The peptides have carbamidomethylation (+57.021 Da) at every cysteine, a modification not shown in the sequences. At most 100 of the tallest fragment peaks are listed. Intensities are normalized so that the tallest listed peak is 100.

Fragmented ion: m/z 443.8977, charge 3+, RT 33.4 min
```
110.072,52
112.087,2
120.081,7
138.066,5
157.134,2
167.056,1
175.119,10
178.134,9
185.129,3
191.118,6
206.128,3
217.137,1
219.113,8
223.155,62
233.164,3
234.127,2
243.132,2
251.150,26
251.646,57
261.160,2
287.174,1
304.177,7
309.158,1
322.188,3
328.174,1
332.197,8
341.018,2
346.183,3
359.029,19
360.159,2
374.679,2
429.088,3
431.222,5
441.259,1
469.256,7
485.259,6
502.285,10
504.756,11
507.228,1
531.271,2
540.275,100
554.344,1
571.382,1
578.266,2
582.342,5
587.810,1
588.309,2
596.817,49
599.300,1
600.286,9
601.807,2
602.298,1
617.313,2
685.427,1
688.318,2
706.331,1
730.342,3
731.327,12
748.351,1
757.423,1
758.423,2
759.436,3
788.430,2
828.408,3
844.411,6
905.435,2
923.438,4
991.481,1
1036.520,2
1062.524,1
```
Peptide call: HIAFIMDGNRR - 99%
Modifications: none | Elemental formula: C57H92N20O15S | Calculated monoisotopic mass: 1328.6772 Da | Backbone bonds with an ion: 8 of 10 | Protein: Dehydrodolichyl diphosphate synthase complex subunit DHDDS (DHDDS, Q86SQ9) | Protein's organism: Homo sapiens | Observed mass: 1328.671 Da | Stretches of unproven order: G8-R10
Annotated peaks:
540.275	y_9++
223.155	a_2+
251.646	y_4++
110.072	imm. H
596.817	y_10++
251.150	b_2+
731.327	y_6-NH3+
504.756	y_8++
502.285	y_4+
175.119	y_1+
600.286	y_5-NH3+
219.113	int. AF
332.197	int. IAF
120.081	imm. F
304.177	b_3-H2O+
469.256	b_4+
191.118	int. AF-CO
485.259	y_4-NH3+
844.411	y_7-NH3+
431.222	y_7++
582.342	b_5+
322.188	b_3+
185.129	int. IA
730.342	y_6-H2O+
828.408	b_7+
233.164	int. FI-CO
374.679	y_6++
243.132	y_4-NH3++
112.087	imm. R-NH3
588.309	y_10-NH3++
617.313	y_5+
360.159	int. IMD
531.271	y_9-H2O++
261.160	int. FI
157.134	int. IA-CO
309.158	y_5++
991.481	y_8-NH3+
328.174	int. GNR
587.810	y_10-H2O++
441.259	a_4+
554.344	a_5+
599.300	y_5-H2O+
1062.524	y_9-NH3+
748.351	y_6+
507.228	int. FIMD

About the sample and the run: Sample source (organism): Homo sapiens. The proteins underwent trypsin digestion. Method used for fragmentation: HCD.